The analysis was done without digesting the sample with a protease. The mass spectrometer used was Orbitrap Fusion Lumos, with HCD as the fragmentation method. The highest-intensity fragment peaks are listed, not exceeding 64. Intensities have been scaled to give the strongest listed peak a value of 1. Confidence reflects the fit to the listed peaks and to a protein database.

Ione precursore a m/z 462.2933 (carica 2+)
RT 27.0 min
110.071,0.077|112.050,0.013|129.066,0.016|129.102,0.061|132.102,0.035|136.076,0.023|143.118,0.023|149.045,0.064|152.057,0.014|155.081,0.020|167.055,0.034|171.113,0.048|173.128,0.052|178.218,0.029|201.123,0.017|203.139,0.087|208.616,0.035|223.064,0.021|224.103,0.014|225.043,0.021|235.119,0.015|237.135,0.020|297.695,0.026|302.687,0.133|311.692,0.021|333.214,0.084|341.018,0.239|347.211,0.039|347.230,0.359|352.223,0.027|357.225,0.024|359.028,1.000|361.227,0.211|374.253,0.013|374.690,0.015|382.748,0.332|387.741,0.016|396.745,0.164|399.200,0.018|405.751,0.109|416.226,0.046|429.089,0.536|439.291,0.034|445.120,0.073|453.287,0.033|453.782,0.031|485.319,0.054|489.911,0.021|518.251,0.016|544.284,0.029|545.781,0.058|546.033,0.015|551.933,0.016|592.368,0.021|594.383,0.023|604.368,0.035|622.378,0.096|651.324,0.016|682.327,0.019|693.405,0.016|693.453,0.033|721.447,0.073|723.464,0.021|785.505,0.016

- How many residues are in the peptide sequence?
  Its length is 8 residues.

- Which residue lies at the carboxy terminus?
  Leucine or isoleucine [L/I].

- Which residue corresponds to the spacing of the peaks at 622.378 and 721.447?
  Observed difference: 99.069. Matching residue: valine (V). Residue mass: 99.068.

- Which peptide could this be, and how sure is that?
  1. SIRKHVAL: firm, 99%

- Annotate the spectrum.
  m/z 110.071: imm(H)
m/z 132.102: y1
m/z 173.128: a2
m/z 201.123: b2
m/z 203.139: y2
m/z 302.687: b5-H2O++
m/z 311.692: b5++
m/z 352.223: b6-H2O++
m/z 357.225: b3
m/z 361.227: b6++
m/z 387.741: b7-H2O++
m/z 396.745: b7++
m/z 453.287: precursor-H2O++
m/z 453.782: precursor-NH3++
m/z 485.319: b4
m/z 594.383: a5
m/z 604.368: b5-H2O
m/z 622.378: b5
m/z 693.453: a6
m/z 721.447: b6
m/z 723.464: y6

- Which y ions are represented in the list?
  y1, y2 and y6.

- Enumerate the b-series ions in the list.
  b2, b3, b4, b5, b6 and b7.

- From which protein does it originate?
  Protein FMC1 homolog (FMC1, Q96HJ9), residues 72 to 79.